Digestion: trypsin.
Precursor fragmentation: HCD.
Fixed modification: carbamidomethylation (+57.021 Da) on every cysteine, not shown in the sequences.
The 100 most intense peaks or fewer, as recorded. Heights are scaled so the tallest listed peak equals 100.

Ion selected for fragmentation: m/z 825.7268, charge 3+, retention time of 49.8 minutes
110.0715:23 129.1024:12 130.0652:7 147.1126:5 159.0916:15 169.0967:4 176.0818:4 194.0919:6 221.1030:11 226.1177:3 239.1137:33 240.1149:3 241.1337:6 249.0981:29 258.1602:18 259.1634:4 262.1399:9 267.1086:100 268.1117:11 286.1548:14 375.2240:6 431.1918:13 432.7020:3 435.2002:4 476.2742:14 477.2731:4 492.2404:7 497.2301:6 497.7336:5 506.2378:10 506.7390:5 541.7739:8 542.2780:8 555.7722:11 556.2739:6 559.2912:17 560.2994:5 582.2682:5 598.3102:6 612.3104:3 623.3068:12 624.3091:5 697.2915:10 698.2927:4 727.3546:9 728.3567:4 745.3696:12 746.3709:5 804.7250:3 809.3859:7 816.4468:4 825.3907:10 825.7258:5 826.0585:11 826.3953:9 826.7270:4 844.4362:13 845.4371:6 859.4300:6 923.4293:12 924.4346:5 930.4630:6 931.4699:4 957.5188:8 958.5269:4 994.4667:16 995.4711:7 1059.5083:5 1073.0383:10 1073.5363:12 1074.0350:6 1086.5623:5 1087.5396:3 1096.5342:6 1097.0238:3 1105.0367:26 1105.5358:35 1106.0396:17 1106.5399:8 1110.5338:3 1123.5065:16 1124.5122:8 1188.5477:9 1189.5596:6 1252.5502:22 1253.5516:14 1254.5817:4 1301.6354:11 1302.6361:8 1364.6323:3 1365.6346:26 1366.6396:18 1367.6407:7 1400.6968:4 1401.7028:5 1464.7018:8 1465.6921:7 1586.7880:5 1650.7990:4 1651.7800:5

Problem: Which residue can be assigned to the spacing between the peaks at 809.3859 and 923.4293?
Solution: Measured gap 114.0434 versus residue mass 114.0429: a match to asparagine (N).

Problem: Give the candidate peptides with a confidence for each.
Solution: HEPAFDKWVIEEANWM[Oxidation]TLDK
Conf.: high
Other possibilities: nothing close

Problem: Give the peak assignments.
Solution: 267.11 (b2+), 1105.54 (y18++ 13C), 239.11 (a2+), 249.10 (b2-H2O+), 1105.04 (y18++), 1365.63 (y11+), 110.07 (imm H), 1252.55 (y10+), 1366.64 (y11+ 13C), 258.16 (WV-CO internal), 559.29 (PAFDK internal), 1106.04 (y18++ 13C2), 1123.51 (y9+), 994.47 (y8+), 159.09 (imm W), 476.27 (y4+), 286.15 (WV internal), 1253.55 (y10+ 13C), 431.19 (PAFD internal), 1073.54 (y18-CH4SO++ 13C), 623.31 (y5+), 923.43 (y7+), 129.10 (y1-H2O+), 745.37 (PAFDKW internal), 1301.64 (y11-CH4SO+), 826.06 (precursor+++ 13C), 555.77 (b9++), 268.11 (b2+ 13C), 697.29 (b6+), 506.24 (b8++), 1073.04 (y18-CH4SO++), 262.14 (y2+), 826.40 (precursor+++ 13C2), 1188.55 (y10-CH4SO+), 1464.70 (y12+), 1124.51 (y9+ 13C), 1302.64 (y11-CH4SO+ 13C), 1106.54 (y18++ 13C3), 995.47 (y8+ 13C), 809.39 (y6+), 1367.64 (y11+ 13C2), 930.46 (y8-CH4SO+), 556.27 (b9++ 13C), 497.23 (b8-H2O++), 1189.56 (y10-CH4SO+ 13C), 1074.04 (y18-CH4SO++ 13C2), 375.22 (y3+), 859.43 (y7-CH4SO+), 1401.70 (y12-CH4SO+ 13C), 1059.51 (y9-CH4SO+), 506.74 (b8++ 13C), 825.73 (precursor+++), 624.31 (y5+ 13C), 560.30 (PAFDK internal 13C), 582.27 (b5+), 924.43 (y7+ 13C), 746.37 (PAFDKW internal 13C), 1586.79 (y13-CH4SO+), 497.73 (b8-H2O++ 13C), 147.11 (y1+), 259.16 (WV-CO internal 13C), 1400.70 (y12-CH4SO+), 435.20 (b4+), 477.27 (y4+ 13C), 169.10 (PA internal), 826.73 (precursor+++ 13C3), 931.47 (y8-CH4SO+ 13C), 698.29 (b6+ 13C), 1110.53 (b9+), 240.11 (a2+ 13C), 612.31 (b10++)

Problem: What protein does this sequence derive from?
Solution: Glycine N-methyltransferase (GNMT, Q14749), residues 104 to 123.